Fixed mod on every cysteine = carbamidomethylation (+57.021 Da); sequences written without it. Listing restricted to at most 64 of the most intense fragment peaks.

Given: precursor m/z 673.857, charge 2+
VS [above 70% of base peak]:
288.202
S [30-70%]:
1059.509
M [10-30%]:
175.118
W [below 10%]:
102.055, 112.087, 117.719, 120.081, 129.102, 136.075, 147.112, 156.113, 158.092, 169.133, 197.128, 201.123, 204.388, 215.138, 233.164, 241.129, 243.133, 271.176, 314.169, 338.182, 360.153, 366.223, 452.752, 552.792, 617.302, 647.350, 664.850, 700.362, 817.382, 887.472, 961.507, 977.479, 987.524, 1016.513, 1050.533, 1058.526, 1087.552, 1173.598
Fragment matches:
m/z 102.06: immonium E
m/z 112.09: immonium R-NH3
m/z 120.08: immonium F
m/z 158.09: y1-NH3
m/z 175.12: y1
m/z 215.14: a2
m/z 243.13: b2
m/z 271.18: y2-NH3
m/z 288.20: y2
m/z 314.17: b3
m/z 360.15: internal-PFD
m/z 452.75: y7 2+
m/z 552.79: y9 2+
m/z 647.35: y5
m/z 664.85: prec-H2O 2+
m/z 700.36: b6
m/z 887.47: y7-NH3
m/z 1016.51: y8-NH3
m/z 1059.51: b9
m/z 1087.55: y9-NH3
Ranking:
  LEAQ(+0.98)TRPFDIR: 99%
PTMs: deamidation on Q4; Formula: C59H95N17O19; Calculated mass: 1345.6990 Da; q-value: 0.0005; Protein match: Myosin-6 (Myh6, Q02566); Protein positions: 24-34; Taxon: Mus musculus; Measured neutral mass: 1345.699 Da

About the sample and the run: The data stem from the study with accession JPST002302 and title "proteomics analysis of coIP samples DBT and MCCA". The sample was sourced from Mus musculus. Experimental condition: treatment: anti-MCCA antibody pull-down. Digestion protease: trypsin. Spectra were acquired by HCD fragmentation; the instrument was Q Exactive.